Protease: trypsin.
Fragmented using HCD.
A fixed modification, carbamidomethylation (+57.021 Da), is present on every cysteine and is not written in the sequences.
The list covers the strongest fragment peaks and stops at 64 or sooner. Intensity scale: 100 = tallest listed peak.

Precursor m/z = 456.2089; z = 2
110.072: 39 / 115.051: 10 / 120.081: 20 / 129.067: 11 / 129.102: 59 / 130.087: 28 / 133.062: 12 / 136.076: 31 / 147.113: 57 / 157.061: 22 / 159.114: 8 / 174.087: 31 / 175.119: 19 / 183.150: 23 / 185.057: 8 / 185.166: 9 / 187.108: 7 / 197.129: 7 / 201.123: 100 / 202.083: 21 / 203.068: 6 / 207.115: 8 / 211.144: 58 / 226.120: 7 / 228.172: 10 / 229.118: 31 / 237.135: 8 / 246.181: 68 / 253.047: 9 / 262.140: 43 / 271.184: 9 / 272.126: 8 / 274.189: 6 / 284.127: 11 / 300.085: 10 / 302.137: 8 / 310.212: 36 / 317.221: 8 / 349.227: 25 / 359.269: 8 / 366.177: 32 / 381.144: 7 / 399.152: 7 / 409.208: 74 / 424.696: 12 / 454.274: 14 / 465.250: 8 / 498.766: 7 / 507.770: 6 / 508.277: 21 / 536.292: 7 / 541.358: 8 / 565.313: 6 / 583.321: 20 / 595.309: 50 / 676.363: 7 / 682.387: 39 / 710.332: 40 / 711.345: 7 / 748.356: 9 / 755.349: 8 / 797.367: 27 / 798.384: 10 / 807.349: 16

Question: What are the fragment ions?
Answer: 147.113 (y1 +K); 262.140 (y2 +D); 409.208 (y3 +F); 508.277 (y4 +V); 595.309 (y5 +S); 710.332 (y6 +D); 797.367 (y7 +S); 202.083 (b2 +NS); 129.102 (y1-H2O); 130.087 (y1-NH3); 185.057 (b2-NH3); 300.085 (b3-NH3); 174.087 (a2); 284.127 (int(DSV-H2O)); 302.137 (int(DSV)); 120.081 (imm F)

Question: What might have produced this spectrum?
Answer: NSDSVFDK (99%)